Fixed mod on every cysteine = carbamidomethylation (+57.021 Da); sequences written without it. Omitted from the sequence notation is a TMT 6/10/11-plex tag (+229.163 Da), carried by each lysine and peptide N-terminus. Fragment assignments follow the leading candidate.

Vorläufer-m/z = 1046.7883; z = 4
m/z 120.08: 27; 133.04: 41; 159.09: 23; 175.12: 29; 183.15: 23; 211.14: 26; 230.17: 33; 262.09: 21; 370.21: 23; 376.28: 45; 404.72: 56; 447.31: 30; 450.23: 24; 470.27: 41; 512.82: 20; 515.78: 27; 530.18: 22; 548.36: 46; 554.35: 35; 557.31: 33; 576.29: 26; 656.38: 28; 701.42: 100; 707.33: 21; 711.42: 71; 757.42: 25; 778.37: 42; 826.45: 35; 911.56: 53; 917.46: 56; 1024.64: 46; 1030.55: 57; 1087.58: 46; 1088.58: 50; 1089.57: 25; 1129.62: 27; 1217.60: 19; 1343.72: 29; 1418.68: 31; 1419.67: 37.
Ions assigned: y(1) 376.28, y(2) 447.31, y(3) 548.36, y(4) 711.42, b(3) 557.31, b(4) 656.38, b(5) 757.42, b(6) 917.46, b(7) 1030.55, b(8) 1129.62, b(10) 1343.72, internal-PDDSD 530.18, imm F 120.08, imm C(cam) 133.04, imm W 159.09, cleaved tag 230.17
Top hit: TPEVTCLVVDLGPDDSDVQITWFVDNTQVYTAK
Confidence in the match: 0.90
Alternative assignments: nothing close
Mods: only the fixed ones; Monoisotopic mass: 4183.1077 Da; Error: +3.9 ppm; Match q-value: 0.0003

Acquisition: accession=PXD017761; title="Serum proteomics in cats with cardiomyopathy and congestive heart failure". Sampled organism(s): Felis catus. The sample: material: serum. Digestion of the proteins employed trypsin. MS used: Q Exactive.